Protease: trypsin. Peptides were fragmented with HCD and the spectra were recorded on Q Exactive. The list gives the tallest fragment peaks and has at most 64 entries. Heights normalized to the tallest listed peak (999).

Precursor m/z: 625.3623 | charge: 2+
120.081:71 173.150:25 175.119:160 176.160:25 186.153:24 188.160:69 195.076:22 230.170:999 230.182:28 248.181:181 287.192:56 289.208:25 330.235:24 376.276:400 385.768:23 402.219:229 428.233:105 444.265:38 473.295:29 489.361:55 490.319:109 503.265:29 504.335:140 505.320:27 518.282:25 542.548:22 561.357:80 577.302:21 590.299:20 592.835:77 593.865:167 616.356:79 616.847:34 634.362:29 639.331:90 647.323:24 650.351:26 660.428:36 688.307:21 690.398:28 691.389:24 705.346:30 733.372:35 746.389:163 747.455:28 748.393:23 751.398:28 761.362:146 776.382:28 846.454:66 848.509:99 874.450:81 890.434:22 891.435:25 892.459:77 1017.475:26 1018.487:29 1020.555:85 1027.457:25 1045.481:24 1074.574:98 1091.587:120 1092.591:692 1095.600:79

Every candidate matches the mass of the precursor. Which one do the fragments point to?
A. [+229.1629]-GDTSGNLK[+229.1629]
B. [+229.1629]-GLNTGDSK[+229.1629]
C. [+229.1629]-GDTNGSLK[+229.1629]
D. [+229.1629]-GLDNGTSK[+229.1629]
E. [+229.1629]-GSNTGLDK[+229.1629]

A
Matched b and y ions: 12 for A, 3 for B, 9 for C, 3 for D and 3 for E.

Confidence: confident, 99%
Fragment assignments: 376.276 -> y1+ | 489.361 -> y2+ | 660.428 -> y4+ | 747.455 -> y5+ | 848.509 -> y6+ | 287.192 -> b1+ | 402.219 -> b2+ | 503.265 -> b3+ | 590.299 -> b4+ | 647.323 -> b5+ | 761.362 -> b6+ | 874.450 -> b7+ | 733.372 -> a6+ | 846.454 -> a7+ | 616.356 -> precursor-H2O++ | 616.847 -> precursor-NH3++ | 230.170 -> intact tag